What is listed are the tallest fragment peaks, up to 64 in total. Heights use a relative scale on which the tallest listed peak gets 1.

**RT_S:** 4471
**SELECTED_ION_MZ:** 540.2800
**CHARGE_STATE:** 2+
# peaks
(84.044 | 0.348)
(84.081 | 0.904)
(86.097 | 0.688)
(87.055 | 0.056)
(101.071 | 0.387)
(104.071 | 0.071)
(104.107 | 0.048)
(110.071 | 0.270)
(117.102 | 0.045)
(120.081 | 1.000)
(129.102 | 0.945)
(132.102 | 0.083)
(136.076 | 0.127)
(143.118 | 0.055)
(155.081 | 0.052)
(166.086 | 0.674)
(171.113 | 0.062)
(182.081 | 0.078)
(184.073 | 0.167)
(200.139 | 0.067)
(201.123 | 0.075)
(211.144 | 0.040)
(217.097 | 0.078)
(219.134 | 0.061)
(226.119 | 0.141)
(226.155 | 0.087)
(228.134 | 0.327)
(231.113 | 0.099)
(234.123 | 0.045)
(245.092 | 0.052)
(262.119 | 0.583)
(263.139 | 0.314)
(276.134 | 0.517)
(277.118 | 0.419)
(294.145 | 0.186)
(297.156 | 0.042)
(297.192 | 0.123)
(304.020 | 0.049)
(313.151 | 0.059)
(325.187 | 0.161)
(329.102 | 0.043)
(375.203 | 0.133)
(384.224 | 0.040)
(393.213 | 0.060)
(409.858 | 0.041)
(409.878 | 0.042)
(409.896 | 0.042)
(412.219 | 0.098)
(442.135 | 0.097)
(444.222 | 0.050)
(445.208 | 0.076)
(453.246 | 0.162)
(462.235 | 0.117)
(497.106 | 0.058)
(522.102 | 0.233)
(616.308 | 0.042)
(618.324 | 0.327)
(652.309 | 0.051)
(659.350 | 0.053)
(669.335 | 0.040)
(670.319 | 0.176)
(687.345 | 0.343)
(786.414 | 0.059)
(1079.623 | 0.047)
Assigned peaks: 84.044 imm Q-NH3, 86.097 imm L/I, 87.055 imm N, 101.071 imm Q, 120.081 imm F, 143.118 internal AV-CO, 155.081 internal PG, 166.086 y1, 171.113 internal AV, 200.139 internal NI-CO, 201.123 internal IS, 226.119 internal PGA, 228.134 internal NI, 234.123 a2, 245.092 b2-NH3, 262.119 b2, 276.134 y2-H2O, 277.118 y2-NH3, 294.145 y2, 313.151 internal SPGA, 325.187 internal PGAV, 375.203 b3, 393.213 y3, 412.219 internal NISP, 444.222 b4-H2O, 445.208 b4-NH3, 453.246 internal PGAVQ, 462.235 b4, 616.308 b6, 618.324 y6, 659.350 a7, 669.335 b7-H2O, 670.319 b7-NH3, 687.345 b7, 786.414 b8
Proposed sequence: FNISPGAVQF
Match probability: 0.99
Modified residues: none
Elemental formula: C51H74N12O14
Calculated monoisotopic mass: 1078.5447 Da
Error: +0.6 ppm
Explained intensity: 64%
Cleavages seen: 7 of 9
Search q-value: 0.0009
From protein: NudC domain-containing protein 3 (NUDCD3, Q8IVD9)
Taxon: Homo sapiens
Residues whose order the peaks leave open: F1-N2, P5-G6

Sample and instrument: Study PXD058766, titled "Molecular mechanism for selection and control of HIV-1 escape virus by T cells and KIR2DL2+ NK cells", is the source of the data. Species in the dataset: Homo sapiens and Human immunodeficiency virus 1. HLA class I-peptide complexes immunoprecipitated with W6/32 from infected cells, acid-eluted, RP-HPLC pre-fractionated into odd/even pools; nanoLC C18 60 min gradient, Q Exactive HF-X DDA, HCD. Conditions of this sample: strain: CD4.221-C*12:02; material: B lymphoblastoid cells; treatment: HIV-1 NL4-3 PolV472A infection; genotype: virus Pol V472A mutant; time: 3 days post infection; extract: HLA class I peptides (W6/32 immunoprecipitation); fraction: even fraction pool. The peptides were analyzed without enzymatic digestion.